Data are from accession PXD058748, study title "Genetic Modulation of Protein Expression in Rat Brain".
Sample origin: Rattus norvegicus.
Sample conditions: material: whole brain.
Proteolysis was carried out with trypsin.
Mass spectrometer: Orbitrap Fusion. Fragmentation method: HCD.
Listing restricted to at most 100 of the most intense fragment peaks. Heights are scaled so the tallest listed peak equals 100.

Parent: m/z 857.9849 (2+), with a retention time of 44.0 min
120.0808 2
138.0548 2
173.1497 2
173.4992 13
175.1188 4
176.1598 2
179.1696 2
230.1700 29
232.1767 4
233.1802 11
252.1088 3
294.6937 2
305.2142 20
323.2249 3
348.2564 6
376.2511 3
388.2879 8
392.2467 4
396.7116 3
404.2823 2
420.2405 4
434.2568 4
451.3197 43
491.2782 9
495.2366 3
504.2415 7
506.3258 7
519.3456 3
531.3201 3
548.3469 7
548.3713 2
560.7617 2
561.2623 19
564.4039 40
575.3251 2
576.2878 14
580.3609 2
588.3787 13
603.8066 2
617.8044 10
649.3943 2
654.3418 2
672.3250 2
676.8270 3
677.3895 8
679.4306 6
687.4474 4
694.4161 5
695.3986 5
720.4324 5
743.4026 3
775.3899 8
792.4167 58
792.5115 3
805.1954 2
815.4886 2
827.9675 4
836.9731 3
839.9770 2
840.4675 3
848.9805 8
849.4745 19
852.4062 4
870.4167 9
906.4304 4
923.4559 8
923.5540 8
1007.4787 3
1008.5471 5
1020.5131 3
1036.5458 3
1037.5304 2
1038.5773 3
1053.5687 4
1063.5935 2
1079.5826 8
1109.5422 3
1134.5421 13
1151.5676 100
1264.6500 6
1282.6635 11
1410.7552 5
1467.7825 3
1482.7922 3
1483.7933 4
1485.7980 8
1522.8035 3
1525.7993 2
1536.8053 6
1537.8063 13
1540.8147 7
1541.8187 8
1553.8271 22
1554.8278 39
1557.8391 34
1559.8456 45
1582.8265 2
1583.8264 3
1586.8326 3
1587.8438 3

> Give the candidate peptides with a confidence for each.
(tmtpro)-SREDMIDIK(tmtpro) - 0.99

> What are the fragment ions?
1151.57: b7, 792.42: b4, 451.32: y1, 564.40: y2, 305.21: intact tag, 849.47: precursor-NH3++, 576.29: b7++, 1134.54: b7-NH3, 775.39: b4-NH3, 923.55: y5, 923.46: b5, 848.98: precursor-H2O++, 677.39: b3, 548.35: b2, 1264.65: b8, 679.43: y3, 1008.55: a6, 906.43: b5-NH3, 392.25: b1, 1036.55: b6, 396.71: b4++, 531.32: b2-NH3, 1038.58: y6, 792.51: y4, 649.39: a3

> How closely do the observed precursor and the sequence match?
Computed m/z 857.9863, giving -1.6 ppm error.